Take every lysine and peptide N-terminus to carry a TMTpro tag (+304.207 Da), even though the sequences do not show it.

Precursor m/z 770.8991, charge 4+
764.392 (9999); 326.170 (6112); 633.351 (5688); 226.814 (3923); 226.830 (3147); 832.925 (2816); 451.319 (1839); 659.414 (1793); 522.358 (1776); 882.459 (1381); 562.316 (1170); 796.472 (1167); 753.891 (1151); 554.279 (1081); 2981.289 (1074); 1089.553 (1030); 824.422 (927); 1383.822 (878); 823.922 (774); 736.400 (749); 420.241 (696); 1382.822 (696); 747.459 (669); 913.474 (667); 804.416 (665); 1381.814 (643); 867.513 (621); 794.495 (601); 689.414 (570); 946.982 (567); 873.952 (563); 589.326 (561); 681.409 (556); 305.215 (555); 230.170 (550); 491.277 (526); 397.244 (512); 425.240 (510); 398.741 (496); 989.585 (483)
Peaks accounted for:
* 305.22 = cleaved tag
* 326.17 = int. PLD
* 398.74 = y4^2
* 425.24 = int. PLDV
* 451.32 = y1
* 491.28 = b2
* 522.36 = y2
* 554.28 = int. PLDVE
* 562.32 = b3
* 589.33 = y7^2
* 633.35 = b4
* 659.41 = y3
* 736.40 = a5
* 753.89 = y11^2
* 764.39 = b5
* 796.47 = y4
* 804.42 = y12^2
* 823.92 = y13-H2O^2
* 824.42 = y13-H2O^2 iso1
* 832.93 = y13^2
* 867.51 = y5
* 873.95 = y14-NH3^2
* 882.46 = y14^2
* 946.98 = y15^2
* 1089.55 = b8
Putative peptide: ADAAMPLDVEVGTGNGTYFAHHAK
Probability: 98%
Modifications: only the fixed ones; Share of listed intensity explained: 74%; Backbone bonds with an ion: 16 of 23; From protein: tRNA (guanine-N(7)-)-methyltransferase (trmB, Q6MQU0); Organism: Bdellovibrio bacteriovorus; Precursor neutral mass: 3079.567 Da; Stretches of unproven order: A1-D2, P6-D8, G14-T17, Y18-F19
Likely also present: DTLILETK, charge 2, m/z 770.98; its peaks: y3 681.41, b4 747.46, y4 794.50, b6 989.59

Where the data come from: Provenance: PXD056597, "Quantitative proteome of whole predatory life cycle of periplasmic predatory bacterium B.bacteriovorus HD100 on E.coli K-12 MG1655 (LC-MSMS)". Organism of origin: Bdellovibrio bacteriovorus HD100. The sample: strain: HD100 and K-12 MG1655; material: cell pellet; genotype: wild type; medium: Ca/HEPES buffer. enzyme=trypsin. Mass spectrometer: Orbitrap Fusion Lumos.